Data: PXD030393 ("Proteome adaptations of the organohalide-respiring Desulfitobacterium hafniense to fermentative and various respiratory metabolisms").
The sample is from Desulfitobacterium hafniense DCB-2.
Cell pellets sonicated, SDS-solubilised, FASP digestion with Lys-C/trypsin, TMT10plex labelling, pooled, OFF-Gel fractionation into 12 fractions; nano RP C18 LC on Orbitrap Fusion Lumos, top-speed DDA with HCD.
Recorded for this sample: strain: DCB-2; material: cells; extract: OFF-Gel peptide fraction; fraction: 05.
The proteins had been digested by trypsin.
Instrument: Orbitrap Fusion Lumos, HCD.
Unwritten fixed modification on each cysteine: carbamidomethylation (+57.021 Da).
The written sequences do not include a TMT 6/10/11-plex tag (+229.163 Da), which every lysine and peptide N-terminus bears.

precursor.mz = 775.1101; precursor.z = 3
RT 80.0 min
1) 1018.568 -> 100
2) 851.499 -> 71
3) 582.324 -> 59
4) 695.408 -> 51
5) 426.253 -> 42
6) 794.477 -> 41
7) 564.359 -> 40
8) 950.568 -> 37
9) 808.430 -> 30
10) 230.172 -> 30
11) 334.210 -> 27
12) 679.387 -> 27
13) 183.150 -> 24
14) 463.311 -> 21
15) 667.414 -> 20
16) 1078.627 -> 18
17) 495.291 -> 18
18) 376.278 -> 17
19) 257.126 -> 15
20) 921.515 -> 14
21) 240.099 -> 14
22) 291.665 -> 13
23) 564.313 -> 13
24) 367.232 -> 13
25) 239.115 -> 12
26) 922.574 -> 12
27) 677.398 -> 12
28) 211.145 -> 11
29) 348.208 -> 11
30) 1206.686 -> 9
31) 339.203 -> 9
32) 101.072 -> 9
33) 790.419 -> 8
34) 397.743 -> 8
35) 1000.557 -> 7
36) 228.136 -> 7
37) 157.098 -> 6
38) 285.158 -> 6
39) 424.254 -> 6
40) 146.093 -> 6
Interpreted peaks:
* 376.278 = y1 +K
* 463.311 = y2 +S
* 564.359 = y3 +T
* 679.387 = y4 +D
* 808.430 = y5 +E
* 921.515 = y6 +L
* 1018.568 = y7 +P
* 367.232 = b1 +H
* 424.254 = b2 +G
* 495.291 = b3 +A
* 582.324 = b4 +S
* 291.665 = b4^2+
* 695.408 = b5 +I
* 348.208 = b5^2+
* 794.477 = b6 +V
* 397.743 = b6^2+
* 851.499 = b7 +G
* 426.253 = b7^2+
* 950.568 = b8 +V
* 1078.627 = b9 +Q
* 1206.686 = b10 +Q
* 790.419 = y5-H2O
* 1000.557 = y7-H2O
* 564.313 = b4-H2O
* 677.398 = b5-H2O
* 339.203 = b5-H2O^2+
* 667.414 = a5
* 922.574 = a8
* 157.098 = internal VG
* 183.150 = internal PL-CO
* 211.145 = internal PL
* 228.136 = internal VQ
* 257.126 = internal QQ
* 285.158 = internal GVQ
* 101.072 = immonium Q
* 230.172 = tag ion
Top hit: HGASIVGVQQVPLEDTSK
Confidence: 0.99
Also possible: none in contention
Modifications: only the fixed ones
Molecular formula: C96[13C]8H173N25[15N]2O32
Mass error: +5.8 ppm
Matched intensity: 93%
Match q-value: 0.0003
Protein's organism: Desulfitobacterium hafniense
Observed mass: 2322.308 Da
Stretches of unproven order: none